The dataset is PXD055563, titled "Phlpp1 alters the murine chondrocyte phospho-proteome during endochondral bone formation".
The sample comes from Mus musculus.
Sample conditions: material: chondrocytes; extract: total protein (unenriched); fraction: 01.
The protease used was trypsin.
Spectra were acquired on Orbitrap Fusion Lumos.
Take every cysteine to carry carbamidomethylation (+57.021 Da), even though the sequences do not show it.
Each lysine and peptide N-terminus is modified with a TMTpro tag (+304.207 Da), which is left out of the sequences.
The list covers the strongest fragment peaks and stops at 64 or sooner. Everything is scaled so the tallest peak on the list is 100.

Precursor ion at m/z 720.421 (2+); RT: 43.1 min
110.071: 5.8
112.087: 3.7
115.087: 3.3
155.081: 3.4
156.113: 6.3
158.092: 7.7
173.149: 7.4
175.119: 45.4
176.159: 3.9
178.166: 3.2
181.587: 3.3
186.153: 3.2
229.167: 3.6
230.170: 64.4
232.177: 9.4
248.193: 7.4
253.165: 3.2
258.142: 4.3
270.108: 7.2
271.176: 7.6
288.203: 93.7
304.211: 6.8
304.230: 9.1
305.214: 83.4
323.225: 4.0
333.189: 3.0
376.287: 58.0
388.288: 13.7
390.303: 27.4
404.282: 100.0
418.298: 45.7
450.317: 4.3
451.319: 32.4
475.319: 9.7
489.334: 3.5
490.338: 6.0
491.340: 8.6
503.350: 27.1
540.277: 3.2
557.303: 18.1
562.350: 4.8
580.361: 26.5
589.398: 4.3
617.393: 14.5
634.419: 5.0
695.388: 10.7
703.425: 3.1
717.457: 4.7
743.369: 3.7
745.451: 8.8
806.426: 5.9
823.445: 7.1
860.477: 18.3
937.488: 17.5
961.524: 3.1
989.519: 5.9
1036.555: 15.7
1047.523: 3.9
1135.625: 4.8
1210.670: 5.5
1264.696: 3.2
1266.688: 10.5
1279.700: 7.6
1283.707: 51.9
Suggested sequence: VVNQDEK
Match probability: 99%
Next best: -
Theoretical neutral mass: 1438.8277 Da
Matched intensity: 45%
Cleavages seen: 6 of 6
Taxon: Mus musculus
Observed mass: 1438.827 Da
Stretches of unproven order: none
Interpreted peaks: {"451.319": "y1", "580.361": "y2", "695.388": "y3", "823.445": "y4", "937.488": "y5", "1036.555": "y6", "404.282": "b1", "503.350": "b2", "617.393": "b3", "745.451": "b4", "860.477": "b5", "989.519": "b6", "562.350": "y2-H2O", "806.426": "y4-NH3", "376.287": "a1", "589.398": "a3", "717.457": "a4", "961.524": "a6", "305.214": "tag ion"}